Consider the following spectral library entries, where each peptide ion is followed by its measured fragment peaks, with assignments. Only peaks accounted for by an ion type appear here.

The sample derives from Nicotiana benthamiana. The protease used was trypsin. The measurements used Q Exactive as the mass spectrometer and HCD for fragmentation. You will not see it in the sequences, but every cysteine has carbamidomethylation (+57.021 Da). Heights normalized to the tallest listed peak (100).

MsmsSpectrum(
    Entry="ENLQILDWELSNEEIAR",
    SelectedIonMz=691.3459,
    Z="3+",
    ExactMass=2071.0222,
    mass=[159.091, 175.119, 226.083, 244.092, 246.157, 339.166, 467.225, 485.236, 488.283, 580.315, 598.322, 599.316, 617.326, 731.367, 801.372, 818.398, 826.431, 914.462, 931.480, 1060.528],
    rel_int=[46, 31, 12, 20, 15, 24, 11, 13, 17, 11, 16, 16, 21, 33, 17, 100, 18, 12, 65, 19],
    assignment=["Imm-W", "y1", "b2-H2O", "b2", "y2", "b3-H2O", "b4-H2O", "b4", "y4", "b5-H2O", "b5", "y5-H2O", "y5", "y6", "y7-NH3", "y7", "b7", "y8-NH3", "y8", "y9"]
)
Confidence: high

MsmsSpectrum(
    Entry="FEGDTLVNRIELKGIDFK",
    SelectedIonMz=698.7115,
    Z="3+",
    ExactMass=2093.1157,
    mass=[201.122, 229.117, 249.123, 277.118, 294.180, 327.202, 387.187, 409.205, 579.312, 666.885, 707.409, 716.419, 772.953, 820.503, 823.483, 880.993, 900.508, 909.508, 965.022, 974.028],
    rel_int=[5, 8, 68, 31, 36, 7, 5, 7, 14, 5, 6, 11, 9, 5, 28, 7, 11, 100, 9, 28],
    assignment=["int(ID-CO)", "int(ID)", "a2", "b2", "y2", "int(LVN)", "int(GDTL)", "y3", "y5", "y11++", "y6", "y12++", "y13++", "y7", "y14++", "y15++", "y16-H2O++", "y16++", "y17-H2O++", "y17++"]
)
Confidence: high